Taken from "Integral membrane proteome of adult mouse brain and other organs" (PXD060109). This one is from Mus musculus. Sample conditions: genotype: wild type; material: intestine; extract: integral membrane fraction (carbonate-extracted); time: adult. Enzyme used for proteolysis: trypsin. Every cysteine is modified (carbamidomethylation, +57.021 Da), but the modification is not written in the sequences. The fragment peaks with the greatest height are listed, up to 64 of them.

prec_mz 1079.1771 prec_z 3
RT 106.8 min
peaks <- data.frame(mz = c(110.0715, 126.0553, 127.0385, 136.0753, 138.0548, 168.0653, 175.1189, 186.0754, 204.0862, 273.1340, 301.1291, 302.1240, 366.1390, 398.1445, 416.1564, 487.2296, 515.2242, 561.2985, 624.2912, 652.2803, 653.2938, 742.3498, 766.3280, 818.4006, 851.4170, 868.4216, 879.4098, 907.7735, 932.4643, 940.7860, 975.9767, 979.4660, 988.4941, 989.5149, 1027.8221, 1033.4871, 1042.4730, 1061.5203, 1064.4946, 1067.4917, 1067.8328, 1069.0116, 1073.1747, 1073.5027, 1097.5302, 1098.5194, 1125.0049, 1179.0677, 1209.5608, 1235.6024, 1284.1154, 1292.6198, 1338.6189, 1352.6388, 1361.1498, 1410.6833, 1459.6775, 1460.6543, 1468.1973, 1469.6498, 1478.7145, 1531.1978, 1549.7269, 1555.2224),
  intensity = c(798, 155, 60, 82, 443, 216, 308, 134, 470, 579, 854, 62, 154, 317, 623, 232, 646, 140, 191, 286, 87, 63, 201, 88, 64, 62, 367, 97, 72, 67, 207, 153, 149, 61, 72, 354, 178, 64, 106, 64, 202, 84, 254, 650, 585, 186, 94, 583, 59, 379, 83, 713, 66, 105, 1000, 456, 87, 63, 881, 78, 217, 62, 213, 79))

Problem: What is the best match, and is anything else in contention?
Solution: HYDVHNLYGWSQTRPTYEAVQEVTGER
ID confidence: confident

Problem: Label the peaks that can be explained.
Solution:
- imm(H), 110.0715
- imm(Y), 136.0753
- y1, 175.1189
- a2, 273.1340
- b2, 301.1291
- b3-H2O, 398.1445
- b3, 416.1564
- a4, 487.2296
- b4, 515.2242
- y5, 561.2985
- a5, 624.2912
- b5, 652.2803
- b6, 766.3280
- y7, 818.4006
- a7, 851.4170
- y15^2, 868.4216
- b7, 879.4098
- y16^2, 932.4643
- y17^2, 975.9767
- y9, 988.4941
- y26^3, 1033.4871
- b8, 1042.4730
- y18^2, 1069.0116
- prec-H2O^3, 1073.1747
- prec-NH3^3, 1073.5027
- y19^2, 1097.5302
- y20^2, 1179.0677
- b20^2, 1209.5608
- y21^2, 1235.6024
- y22-NH3^2, 1284.1154
- y22^2, 1292.6198
- y23-NH3^2, 1352.6388
- y23^2, 1361.1498
- y24^2, 1410.6833
- y25-NH3^2, 1459.6775
- y25^2, 1468.1973
- y13, 1478.7145
- b26^2, 1531.1978
- y26^2, 1549.7269